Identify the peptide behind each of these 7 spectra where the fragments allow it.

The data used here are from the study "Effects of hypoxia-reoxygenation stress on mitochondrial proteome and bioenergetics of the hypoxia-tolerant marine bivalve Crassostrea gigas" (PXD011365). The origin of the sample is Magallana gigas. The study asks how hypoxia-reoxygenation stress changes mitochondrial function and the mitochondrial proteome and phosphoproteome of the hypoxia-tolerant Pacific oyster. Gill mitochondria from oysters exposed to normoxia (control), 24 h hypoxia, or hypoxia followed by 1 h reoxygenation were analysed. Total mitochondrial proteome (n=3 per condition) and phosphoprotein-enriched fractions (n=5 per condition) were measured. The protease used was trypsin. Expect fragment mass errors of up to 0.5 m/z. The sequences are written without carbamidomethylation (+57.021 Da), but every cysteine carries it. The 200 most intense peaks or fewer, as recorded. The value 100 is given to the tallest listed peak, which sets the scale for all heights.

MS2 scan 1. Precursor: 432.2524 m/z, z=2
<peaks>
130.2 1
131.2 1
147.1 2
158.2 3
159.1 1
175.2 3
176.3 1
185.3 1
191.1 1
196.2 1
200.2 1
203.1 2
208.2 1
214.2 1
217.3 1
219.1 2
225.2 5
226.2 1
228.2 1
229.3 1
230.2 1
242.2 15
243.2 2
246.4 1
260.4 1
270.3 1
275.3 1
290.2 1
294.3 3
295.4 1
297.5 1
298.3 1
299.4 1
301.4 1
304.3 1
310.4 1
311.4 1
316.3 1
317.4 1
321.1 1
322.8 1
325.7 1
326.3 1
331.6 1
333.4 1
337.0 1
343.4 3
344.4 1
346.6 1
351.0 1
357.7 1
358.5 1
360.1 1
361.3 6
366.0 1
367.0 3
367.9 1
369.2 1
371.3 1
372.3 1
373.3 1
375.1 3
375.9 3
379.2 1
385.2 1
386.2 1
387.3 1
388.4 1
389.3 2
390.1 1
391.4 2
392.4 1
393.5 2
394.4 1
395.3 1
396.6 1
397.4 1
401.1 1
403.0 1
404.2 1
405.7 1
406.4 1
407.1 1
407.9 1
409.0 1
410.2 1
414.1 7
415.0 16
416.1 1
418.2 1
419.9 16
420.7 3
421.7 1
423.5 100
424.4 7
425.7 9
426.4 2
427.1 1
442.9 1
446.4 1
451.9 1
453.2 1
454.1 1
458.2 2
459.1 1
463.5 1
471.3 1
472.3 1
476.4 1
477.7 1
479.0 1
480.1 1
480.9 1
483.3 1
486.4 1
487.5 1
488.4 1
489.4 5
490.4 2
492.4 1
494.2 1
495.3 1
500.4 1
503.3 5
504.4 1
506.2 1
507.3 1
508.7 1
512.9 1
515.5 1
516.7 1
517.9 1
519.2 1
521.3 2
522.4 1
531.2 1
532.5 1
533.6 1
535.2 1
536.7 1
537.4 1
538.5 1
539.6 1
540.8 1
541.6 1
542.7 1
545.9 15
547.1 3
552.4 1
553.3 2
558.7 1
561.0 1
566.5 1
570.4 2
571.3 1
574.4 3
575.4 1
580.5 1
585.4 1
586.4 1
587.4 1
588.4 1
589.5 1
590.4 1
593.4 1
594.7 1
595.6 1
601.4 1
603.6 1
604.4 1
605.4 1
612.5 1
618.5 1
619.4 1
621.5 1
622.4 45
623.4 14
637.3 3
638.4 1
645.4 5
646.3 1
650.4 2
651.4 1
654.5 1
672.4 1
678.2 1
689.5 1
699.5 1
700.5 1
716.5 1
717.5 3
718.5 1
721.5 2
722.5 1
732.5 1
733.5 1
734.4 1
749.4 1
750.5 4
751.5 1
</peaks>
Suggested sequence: LQTQVFK
Confidence in the match: good, 90%
Assignments:
  225.2 b2-17
  242.2 b2
  294.3 y2
  343.4 b3
  423.5 precursor-18^2+
  503.3 y4-18
  504.4 y4-18 M+1
  521.3 y4
  570.4 b5
  571.3 b5 M+1
  622.4 y5
  623.4 y5 M+1
  717.5 b6
  718.5 b6 M+1
  750.5 y6
  751.5 y6 M+1

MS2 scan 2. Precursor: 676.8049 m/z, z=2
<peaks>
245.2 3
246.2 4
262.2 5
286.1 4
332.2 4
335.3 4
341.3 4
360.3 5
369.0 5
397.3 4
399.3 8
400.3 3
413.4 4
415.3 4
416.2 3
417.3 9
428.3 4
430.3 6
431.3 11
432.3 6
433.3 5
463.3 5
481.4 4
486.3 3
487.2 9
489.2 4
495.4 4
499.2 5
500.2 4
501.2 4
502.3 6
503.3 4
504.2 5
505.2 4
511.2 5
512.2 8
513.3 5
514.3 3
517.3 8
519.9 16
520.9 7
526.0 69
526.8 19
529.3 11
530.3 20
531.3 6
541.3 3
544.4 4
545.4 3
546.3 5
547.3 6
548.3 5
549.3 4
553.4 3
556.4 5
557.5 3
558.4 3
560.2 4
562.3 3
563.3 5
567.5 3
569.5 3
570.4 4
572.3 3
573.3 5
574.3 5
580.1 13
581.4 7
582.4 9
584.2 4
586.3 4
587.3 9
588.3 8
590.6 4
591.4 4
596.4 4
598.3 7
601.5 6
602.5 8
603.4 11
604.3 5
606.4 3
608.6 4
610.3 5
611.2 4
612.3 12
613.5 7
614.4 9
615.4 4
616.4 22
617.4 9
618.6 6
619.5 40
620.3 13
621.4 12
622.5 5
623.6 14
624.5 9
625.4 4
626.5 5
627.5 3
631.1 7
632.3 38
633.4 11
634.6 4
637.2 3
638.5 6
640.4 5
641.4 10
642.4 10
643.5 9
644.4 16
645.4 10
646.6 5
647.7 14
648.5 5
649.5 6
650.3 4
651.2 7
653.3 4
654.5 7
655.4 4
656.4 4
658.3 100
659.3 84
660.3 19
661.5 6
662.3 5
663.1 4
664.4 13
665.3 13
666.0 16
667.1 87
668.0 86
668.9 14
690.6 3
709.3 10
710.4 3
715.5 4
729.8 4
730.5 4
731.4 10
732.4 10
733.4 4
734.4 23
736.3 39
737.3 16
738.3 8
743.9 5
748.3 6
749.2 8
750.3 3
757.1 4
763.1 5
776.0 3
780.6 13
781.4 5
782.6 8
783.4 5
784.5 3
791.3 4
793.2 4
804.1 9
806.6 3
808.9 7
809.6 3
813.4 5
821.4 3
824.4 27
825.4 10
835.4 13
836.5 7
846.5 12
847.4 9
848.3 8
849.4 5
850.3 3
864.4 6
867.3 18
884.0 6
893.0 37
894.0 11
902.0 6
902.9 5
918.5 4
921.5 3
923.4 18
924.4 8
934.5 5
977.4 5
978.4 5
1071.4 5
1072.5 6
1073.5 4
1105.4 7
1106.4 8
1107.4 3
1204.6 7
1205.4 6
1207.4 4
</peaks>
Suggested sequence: none found

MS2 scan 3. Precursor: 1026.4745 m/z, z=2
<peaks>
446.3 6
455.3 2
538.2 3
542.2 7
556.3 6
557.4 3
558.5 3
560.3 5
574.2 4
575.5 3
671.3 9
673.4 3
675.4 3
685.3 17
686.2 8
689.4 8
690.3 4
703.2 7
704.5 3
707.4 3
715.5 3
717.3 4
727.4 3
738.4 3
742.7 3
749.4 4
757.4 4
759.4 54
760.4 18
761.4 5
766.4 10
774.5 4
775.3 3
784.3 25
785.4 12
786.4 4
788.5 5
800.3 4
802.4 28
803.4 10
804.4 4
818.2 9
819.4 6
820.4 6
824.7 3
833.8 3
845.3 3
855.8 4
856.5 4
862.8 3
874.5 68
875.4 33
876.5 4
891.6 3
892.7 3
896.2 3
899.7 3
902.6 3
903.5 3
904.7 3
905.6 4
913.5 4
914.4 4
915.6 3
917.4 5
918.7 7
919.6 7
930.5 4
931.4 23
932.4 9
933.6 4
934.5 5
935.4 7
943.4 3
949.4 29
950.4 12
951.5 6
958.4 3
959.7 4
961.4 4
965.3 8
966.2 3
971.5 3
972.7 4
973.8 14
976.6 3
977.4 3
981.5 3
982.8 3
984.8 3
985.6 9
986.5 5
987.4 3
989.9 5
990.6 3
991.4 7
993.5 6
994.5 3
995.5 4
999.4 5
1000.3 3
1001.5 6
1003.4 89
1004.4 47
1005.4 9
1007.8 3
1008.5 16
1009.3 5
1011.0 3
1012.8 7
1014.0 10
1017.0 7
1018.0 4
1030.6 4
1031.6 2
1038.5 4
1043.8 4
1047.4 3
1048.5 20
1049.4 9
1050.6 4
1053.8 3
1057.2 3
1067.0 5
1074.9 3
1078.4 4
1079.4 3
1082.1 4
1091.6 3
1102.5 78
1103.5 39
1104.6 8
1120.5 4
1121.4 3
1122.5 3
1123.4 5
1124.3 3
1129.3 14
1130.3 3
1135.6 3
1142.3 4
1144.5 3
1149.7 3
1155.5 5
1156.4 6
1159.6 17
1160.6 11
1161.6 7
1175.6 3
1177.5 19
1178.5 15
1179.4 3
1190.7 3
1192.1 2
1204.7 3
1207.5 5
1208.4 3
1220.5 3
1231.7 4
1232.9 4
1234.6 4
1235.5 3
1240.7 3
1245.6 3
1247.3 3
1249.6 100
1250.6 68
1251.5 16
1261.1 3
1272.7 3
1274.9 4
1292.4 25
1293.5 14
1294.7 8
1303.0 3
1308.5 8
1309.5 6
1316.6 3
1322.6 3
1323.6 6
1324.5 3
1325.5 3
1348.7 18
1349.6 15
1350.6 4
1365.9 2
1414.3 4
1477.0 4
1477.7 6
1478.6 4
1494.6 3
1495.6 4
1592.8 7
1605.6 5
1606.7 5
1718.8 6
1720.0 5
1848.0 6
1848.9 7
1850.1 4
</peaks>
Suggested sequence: no reliable match

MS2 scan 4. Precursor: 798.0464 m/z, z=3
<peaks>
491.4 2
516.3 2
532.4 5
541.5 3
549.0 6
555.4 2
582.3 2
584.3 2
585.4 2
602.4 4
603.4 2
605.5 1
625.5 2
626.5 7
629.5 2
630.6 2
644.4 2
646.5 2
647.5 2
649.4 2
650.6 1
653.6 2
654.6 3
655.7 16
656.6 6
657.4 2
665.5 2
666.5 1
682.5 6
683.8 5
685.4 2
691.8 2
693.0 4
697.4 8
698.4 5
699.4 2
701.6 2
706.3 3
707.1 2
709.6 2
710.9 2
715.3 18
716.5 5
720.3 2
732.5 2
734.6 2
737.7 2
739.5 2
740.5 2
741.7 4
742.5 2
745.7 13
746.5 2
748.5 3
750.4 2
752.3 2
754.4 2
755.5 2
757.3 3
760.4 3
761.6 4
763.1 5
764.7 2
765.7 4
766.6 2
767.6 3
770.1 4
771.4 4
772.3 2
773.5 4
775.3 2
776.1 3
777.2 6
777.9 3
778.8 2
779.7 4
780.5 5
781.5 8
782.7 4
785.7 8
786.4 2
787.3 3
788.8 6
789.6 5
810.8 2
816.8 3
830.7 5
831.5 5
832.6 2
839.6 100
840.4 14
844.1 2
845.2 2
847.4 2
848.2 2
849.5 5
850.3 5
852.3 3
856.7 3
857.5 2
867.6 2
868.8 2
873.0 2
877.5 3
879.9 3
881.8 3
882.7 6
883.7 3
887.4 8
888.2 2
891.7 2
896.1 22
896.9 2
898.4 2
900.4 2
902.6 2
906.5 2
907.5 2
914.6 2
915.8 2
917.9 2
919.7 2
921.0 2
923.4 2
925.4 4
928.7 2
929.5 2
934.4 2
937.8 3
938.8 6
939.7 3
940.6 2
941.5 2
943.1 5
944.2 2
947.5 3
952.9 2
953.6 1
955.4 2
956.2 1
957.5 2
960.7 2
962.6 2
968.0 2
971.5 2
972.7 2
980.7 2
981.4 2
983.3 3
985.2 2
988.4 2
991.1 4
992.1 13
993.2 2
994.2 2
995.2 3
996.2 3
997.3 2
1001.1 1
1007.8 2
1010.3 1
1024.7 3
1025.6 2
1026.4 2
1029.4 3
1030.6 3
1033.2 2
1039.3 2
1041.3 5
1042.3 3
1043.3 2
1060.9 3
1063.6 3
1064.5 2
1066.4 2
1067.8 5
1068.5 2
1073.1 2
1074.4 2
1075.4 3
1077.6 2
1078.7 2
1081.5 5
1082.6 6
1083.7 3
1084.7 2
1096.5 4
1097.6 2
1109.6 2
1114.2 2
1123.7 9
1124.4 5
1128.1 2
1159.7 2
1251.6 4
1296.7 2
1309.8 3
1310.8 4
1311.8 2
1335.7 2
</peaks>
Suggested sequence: no peptide assigned

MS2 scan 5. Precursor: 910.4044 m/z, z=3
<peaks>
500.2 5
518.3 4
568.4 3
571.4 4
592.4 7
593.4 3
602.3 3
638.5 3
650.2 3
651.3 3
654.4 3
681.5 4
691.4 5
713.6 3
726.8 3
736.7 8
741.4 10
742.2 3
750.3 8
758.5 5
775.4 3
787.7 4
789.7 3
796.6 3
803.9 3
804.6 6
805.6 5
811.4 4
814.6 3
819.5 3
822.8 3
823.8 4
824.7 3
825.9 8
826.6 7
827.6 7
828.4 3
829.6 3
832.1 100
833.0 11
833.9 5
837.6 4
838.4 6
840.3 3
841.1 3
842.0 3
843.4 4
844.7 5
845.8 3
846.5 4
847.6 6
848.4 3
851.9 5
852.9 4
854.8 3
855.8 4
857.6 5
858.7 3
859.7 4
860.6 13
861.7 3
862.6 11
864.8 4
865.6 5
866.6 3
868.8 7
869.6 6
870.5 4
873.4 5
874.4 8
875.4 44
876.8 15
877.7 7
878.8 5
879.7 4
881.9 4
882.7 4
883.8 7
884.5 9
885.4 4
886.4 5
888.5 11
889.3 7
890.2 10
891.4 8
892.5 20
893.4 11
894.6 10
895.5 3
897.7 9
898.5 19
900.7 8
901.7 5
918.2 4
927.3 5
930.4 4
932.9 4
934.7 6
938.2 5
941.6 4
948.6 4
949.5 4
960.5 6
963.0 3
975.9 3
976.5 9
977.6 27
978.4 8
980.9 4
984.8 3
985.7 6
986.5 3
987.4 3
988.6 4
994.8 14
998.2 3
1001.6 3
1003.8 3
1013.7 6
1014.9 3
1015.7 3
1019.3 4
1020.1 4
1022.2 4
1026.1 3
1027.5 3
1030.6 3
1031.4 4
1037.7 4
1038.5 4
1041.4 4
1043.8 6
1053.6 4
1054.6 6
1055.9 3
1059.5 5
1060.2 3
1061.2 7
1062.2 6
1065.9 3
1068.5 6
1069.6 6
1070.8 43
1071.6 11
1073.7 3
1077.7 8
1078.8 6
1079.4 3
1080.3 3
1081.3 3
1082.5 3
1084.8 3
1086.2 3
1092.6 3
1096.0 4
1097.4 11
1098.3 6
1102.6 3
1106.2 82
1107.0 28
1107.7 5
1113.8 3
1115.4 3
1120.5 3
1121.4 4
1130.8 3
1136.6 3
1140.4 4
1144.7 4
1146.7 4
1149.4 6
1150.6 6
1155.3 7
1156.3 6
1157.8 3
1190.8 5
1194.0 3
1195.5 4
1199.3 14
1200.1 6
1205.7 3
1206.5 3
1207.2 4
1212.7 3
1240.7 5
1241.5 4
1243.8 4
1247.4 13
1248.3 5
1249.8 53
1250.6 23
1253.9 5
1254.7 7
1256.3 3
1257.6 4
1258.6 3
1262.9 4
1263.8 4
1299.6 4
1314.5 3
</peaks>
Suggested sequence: unidentified

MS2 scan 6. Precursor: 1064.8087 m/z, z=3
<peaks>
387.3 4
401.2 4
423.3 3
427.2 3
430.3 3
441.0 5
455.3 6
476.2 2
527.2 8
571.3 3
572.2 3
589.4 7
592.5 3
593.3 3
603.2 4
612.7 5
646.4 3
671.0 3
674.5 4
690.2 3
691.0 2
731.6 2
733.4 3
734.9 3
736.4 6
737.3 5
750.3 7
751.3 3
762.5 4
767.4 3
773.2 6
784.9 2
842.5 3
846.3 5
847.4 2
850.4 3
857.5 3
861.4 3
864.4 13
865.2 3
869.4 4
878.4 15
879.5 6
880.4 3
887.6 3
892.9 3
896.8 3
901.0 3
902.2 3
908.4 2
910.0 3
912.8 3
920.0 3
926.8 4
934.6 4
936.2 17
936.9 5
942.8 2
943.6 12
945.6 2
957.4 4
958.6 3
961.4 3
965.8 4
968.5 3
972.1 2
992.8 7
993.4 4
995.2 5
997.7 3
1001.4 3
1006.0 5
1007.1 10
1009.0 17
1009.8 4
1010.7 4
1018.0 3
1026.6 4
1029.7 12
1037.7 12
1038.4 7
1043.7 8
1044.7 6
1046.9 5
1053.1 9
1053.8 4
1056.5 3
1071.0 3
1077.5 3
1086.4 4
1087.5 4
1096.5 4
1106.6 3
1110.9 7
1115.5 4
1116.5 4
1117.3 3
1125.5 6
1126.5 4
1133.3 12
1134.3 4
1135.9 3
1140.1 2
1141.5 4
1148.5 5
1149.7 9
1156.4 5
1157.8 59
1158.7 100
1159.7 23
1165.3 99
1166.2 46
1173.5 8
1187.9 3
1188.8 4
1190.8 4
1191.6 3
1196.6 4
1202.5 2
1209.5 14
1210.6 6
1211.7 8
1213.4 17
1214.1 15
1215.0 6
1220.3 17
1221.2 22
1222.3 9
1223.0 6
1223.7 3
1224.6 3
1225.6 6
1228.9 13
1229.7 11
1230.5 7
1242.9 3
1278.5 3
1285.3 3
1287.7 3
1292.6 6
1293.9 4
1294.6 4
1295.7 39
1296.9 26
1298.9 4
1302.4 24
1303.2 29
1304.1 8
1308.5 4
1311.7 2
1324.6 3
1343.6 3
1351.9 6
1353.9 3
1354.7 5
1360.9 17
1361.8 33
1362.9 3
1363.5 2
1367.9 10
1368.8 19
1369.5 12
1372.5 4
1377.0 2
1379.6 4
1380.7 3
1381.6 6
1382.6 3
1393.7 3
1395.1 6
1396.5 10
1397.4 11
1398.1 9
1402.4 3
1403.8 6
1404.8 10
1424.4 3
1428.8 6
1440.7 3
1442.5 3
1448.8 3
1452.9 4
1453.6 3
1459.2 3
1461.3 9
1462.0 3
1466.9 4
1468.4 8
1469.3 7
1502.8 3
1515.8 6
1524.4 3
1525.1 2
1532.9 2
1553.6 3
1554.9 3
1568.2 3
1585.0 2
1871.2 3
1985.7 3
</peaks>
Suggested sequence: no reliable match

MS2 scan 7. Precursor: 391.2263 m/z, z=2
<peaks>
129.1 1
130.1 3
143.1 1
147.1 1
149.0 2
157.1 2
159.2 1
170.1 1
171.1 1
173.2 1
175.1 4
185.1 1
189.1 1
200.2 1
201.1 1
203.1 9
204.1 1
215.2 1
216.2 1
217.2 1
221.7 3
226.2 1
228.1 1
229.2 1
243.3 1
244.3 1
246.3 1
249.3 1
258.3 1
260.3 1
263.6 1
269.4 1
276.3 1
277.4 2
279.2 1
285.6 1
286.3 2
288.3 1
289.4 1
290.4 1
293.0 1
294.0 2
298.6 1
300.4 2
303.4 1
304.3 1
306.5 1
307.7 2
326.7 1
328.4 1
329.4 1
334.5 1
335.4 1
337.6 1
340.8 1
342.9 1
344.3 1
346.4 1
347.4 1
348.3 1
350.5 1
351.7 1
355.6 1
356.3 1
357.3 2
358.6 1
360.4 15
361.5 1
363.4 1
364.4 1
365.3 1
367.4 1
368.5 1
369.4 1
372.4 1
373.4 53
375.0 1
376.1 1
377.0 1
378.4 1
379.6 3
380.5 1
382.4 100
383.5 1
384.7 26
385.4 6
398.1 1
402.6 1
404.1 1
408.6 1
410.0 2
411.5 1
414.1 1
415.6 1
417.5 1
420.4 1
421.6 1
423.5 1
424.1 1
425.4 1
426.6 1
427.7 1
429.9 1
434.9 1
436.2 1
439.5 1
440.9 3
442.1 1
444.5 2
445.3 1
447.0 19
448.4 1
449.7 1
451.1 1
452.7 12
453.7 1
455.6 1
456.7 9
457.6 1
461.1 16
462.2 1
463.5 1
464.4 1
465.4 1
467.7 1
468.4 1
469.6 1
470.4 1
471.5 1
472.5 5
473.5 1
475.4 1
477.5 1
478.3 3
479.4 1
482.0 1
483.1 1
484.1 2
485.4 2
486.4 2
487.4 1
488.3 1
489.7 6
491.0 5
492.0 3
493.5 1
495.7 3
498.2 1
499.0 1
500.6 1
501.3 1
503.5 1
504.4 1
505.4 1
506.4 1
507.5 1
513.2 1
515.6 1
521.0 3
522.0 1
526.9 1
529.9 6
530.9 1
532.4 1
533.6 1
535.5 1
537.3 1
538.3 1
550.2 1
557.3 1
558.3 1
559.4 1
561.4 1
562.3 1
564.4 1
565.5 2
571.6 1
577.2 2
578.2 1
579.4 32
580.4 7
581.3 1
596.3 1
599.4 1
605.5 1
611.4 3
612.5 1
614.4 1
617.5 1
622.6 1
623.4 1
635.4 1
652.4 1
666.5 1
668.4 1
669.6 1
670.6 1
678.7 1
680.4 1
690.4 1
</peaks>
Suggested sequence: TTSVVFK
Confidence in the match: speculative, 30%
Competing matches: something else [fair, 70%]
Assignments:
  130.1 y1-17
  175.1 a2
  203.1 b2
  294.0 y2
  382.4 precursor-18^2+
  579.4 y5
  580.4 y5 M+1